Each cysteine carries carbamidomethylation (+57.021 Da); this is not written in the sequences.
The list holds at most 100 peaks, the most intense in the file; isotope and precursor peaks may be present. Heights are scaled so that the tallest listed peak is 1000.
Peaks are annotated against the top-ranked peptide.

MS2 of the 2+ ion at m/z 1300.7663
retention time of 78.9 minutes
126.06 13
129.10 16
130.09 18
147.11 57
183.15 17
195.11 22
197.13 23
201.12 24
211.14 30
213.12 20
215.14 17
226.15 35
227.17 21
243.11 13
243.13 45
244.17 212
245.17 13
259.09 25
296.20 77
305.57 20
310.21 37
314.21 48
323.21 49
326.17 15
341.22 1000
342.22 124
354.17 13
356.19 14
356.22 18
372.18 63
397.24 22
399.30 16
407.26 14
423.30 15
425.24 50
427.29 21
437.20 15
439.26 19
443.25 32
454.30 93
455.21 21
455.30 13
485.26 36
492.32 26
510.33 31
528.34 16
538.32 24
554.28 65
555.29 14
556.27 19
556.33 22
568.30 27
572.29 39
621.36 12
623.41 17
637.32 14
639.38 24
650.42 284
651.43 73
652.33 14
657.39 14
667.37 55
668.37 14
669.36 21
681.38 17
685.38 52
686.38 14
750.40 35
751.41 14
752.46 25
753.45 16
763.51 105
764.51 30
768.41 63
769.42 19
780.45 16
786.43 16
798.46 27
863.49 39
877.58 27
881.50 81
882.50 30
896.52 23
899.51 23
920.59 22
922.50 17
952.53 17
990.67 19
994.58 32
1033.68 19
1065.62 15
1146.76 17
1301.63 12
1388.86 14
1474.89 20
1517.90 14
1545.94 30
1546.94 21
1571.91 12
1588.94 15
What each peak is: 147.11 = y1, 244.17 = y2, 341.22 = y3, 454.30 = y4, 650.42 = y6, 763.51 = y7, 920.59 = y8, 1033.68 = y9, 1146.76 = y10, 1388.86 = y12, 1517.90 = y13, 1588.94 = y14, 201.12 = b2, 314.21 = b3, 427.29 = b4, 556.33 = b5, 685.38 = b6, 798.46 = b7, 899.51 = b8, 129.10 = y1-H2O, 130.09 = y1-NH3, 226.15 = y2-H2O, 323.21 = y3-H2O, 1571.91 = y14-NH3, 296.20 = b3-H2O, 538.32 = b5-H2O, 667.37 = b6-H2O, 780.45 = b7-H2O, 881.50 = b8-H2O, 994.58 = b9-H2O, 1065.62 = b10-H2O, 399.30 = a4, 528.34 = a5, 657.39 = a6, 183.15 = LP-CO internal, 195.11 = PP internal, 197.13 = PV internal, 211.14 = LP internal, 215.14 = LT internal, 227.17 = LL internal, 243.11 = NQ internal, 243.13 = LE internal, 259.09 = EE internal, 310.21 = LPV internal, 354.17 = LEE-H2O internal, 356.19 = NQL internal, 356.22 = LLE internal, 372.18 = LEE internal, 407.26 = PVLP internal, 423.30 = LPVL internal, 443.25 = SLLE internal, 485.26 = LLEE internal, 245.17 = y2 M+1, 342.22 = y3 M+1, 455.30 = y4 M+1, 651.43 = y6 M+1, 668.37 = b6-H2O M+1, 686.38 = b6 M+1, 764.51 = y7 M+1, 882.50 = b8-H2O M+1
Possible sequences:
- LSLLEELTLAENQLLR[+0.9840]LPVLPPK	very likely
Molecular formula: C120H206N28O35; Calculated mass: 2599.5200 Da; Error: -0.8 ppm; Share of listed intensity explained: 78%; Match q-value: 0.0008; Protein match: Mimecan (Ogn, Q62000); Taxon: Mus musculus; Order not fixed by the main ion series: L1-S2, N12-Q13, P18-V19

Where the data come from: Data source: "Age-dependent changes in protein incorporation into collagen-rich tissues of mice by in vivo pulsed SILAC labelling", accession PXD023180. Sample from Mus musculus. Sample conditions: treatment: pulsed SILAC heavy lysine diet. The protease used was trypsin. Fragmentation by HCD.